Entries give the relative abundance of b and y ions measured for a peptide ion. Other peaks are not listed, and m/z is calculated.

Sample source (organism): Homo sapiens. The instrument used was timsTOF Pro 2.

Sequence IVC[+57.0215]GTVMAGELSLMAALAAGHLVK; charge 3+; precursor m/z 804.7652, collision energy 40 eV
312.6950 59 y6^2
475.7927 28 y10^2
496.3242 58 y4
531.2595 36 b5
553.3456 36 y5
624.3828 91 y6
630.3279 17 b6
695.4199 55 y7
761.3685 33 b7
790.9451 67 y16^2
808.5040 42 y8
826.4636 31 y17^2
879.5411 29 y9
950.5782 100 y10
1018.4696 31 b10
1081.6187 82 y11
1100.5680 29 y22^2
1218.5857 44 b12
1281.7347 37 y13
1331.6698 15 b13
1394.8188 33 y14
1580.8829 29 y16
1651.9200 29 y17

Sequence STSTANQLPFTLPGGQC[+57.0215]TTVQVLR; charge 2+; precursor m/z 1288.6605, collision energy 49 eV
614.3984 48 y5
803.3893 100 b8
1148.5582 37 b11
1218.6260 37 y11
1261.6423 41 b12
1315.6787 41 y12
1428.7628 89 y13

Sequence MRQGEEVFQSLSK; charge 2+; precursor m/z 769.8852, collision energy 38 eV
347.2289 23 y3
416.2075 100 b3
434.2609 14 y4
562.3195 62 y5
709.3879 10 y6
731.3141 23 b6
830.3825 66 b7
977.4509 27 b8
1105.5095 22 b9
1123.5630 53 y10
1192.5415 32 b10
1305.6256 11 b11
1392.6576 42 b12

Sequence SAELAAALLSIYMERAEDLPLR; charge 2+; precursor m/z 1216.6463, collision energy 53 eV
385.2558 66 y3
498.3398 46 y4
614.3144 100 b7
813.4465 35 y7
840.4825 52 b9